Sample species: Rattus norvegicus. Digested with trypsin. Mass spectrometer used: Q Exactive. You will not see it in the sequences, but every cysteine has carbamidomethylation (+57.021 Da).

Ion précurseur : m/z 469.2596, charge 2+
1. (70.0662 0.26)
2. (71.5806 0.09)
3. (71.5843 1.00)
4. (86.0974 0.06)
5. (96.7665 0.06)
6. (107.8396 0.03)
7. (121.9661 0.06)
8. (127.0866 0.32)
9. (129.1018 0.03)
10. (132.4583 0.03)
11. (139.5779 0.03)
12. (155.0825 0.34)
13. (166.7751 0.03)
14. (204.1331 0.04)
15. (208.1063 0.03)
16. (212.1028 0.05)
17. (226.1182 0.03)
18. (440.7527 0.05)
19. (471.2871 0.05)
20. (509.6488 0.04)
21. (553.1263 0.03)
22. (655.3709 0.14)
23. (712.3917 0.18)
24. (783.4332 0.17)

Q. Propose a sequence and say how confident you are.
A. GPAGPSGPIGK - secure, 99%

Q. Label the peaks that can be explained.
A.
155.0825 → b2
127.0866 → a2
70.0662 → imm. P
712.3917 → y8
783.4332 → y9
655.3709 → y7
86.0974 → imm. L/I
440.7527 → y10^2
471.2871 → y5
204.1331 → y2
226.1182 → b3
208.1063 → b3-H2O
129.1018 → y1-H2O

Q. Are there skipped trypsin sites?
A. The peptide contains none.

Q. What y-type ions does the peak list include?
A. y2, y5, y7, y8, y9 and y10.